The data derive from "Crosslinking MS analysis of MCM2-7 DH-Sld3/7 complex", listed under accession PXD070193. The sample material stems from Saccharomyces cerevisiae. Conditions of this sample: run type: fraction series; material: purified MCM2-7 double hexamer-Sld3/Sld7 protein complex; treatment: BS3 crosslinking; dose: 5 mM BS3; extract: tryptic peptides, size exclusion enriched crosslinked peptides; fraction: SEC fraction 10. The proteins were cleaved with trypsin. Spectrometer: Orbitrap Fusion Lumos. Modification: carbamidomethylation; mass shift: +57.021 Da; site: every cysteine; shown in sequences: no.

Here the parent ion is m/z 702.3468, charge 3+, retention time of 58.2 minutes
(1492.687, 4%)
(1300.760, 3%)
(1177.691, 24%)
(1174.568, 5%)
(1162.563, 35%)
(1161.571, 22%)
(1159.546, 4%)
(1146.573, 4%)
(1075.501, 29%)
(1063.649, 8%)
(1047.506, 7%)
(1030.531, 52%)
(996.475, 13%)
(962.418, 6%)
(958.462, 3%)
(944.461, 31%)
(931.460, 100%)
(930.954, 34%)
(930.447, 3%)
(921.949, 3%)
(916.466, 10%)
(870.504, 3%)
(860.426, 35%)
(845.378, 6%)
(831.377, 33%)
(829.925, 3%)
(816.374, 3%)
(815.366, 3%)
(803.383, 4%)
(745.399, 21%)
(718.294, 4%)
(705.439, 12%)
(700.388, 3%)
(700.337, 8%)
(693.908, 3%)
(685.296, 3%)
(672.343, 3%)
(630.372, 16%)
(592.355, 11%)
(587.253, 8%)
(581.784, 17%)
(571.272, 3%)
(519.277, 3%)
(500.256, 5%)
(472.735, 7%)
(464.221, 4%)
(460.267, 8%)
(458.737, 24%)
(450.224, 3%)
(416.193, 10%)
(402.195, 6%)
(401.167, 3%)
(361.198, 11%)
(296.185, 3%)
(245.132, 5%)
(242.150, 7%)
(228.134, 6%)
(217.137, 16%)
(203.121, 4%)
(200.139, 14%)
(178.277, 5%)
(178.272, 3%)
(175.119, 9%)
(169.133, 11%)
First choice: IMSDRNNLMVADDK(+42.01)VWR (confidence 90%)
Formula: C89H145N27O28S2
Calculated monoisotopic mass: 2104.0194 Da
Intensity explained: 67%
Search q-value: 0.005
Protein match: DNA replication licensing factor MCM3 (MCM3, P24279)
Residues: 954-970
Protein's organism: Saccharomyces cerevisiae
Order taken from the database: S3-D4, R5-N7
Identified fragments: 931.460 (y_7) | 1030.531 (y_8) | 860.426 (y_6) | 930.954 (y_15^2+) | 831.377 (b_7) | 944.461 (b_8) | 1075.501 (b_9) | 1161.571 (y_9) | 745.399 (y_5) | 630.372 (y_4) | 217.137 (a_2) | 200.139 (internal-NL-CO) | 996.475 (y_16^2+) | 361.198 (y_2) | 416.193 (b_7^2+) | 916.466 (a_8) | 175.119 (y_1) | 460.267 (y_3) | 472.735 (b_8^2+) | 1047.506 (a_9) | 228.134 (internal-NL) | 1174.568 (b_10) | 245.132 (b_2) | 1146.573 (a_10) | 803.383 (a_7) | 464.221 (b_8-NH3^2+) | 829.925 (y_13^2+) | 401.167 (internal-DDK(+42.01)) | 921.949 (y_15-H2O^2+)